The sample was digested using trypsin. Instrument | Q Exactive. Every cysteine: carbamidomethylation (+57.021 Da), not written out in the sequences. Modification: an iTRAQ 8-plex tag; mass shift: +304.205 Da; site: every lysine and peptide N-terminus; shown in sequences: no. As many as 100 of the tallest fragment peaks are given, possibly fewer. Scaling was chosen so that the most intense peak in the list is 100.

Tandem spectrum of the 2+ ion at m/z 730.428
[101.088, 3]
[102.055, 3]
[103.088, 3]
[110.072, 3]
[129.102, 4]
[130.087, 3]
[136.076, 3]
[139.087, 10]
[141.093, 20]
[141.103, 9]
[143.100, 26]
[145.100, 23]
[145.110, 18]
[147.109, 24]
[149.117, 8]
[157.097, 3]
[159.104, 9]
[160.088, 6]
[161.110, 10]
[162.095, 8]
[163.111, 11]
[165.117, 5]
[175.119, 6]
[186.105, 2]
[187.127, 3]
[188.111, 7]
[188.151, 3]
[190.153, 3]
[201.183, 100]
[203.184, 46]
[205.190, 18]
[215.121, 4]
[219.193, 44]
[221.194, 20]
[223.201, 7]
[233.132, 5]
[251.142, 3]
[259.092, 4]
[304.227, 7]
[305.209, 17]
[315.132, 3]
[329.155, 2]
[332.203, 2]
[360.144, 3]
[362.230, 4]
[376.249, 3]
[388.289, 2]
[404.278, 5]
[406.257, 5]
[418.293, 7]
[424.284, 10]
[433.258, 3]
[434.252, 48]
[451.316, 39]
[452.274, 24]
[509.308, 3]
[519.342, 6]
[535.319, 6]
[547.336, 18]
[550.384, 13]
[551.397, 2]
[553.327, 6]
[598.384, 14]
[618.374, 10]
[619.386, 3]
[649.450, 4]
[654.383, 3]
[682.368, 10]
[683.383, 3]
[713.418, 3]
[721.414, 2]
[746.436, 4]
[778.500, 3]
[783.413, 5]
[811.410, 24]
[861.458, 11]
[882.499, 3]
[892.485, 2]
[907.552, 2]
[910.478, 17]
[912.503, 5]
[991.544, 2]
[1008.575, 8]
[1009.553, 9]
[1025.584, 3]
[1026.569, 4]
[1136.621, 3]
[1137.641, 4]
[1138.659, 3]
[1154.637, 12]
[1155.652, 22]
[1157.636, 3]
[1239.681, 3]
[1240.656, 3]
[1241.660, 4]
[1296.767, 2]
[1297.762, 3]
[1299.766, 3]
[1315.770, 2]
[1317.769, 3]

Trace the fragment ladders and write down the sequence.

The uncharged mass of the precursor at m/z 730.428 (2+) is 1458.841 Da.

We read the y series from the C-terminus, starting from water plus a proton (19.018):
y1 451.316: +432.298 = K(+304.21)
y2 550.384: +99.068 = V
y3 649.450: +99.066 = V
y4 778.500: +129.050 = E
y6 1008.575: +230.075 = possibly E + T (order not shown)
Taking the last y ion from MH+ leaves 451.27 = F with the terminal +304.21

b series, N-terminal residue first, counted from a proton (1.007):
b1 452.274: +451.267 = F with the terminal +304.21
b2 553.327: +101.053 = T
b3 682.368: +129.041 = E
b4 811.410: +129.042 = E
b5 910.478: +99.068 = V
b6 1009.553: +99.075 = V
Step from the last b ion to MH+ less water: 432.29 = K(+304.21)

With a calculated mass of 1458.854 Da, FTEEVVK is the matched peptide.

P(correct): 0.99
Fragment assignments: 451.316 y1, 550.384 y2, 649.450 y3, 778.500 y4, 1008.575 y6, 452.274 b1, 553.327 b2, 682.368 b3, 811.410 b4, 910.478 b5, 1009.553 b6, 535.319 b2-H2O, 991.544 b6-H2O, 424.284 a1, 654.383 a3, 783.413 a4, 102.055 imm E, 305.209 cleaved tag
Probably co-isolated: EIAQDFK (2+, m/z 729.92): 547.336 b2, 598.384 y2, 618.374 b3, 746.436 b4, 861.458 b5, 912.503 y5, 1025.584 y6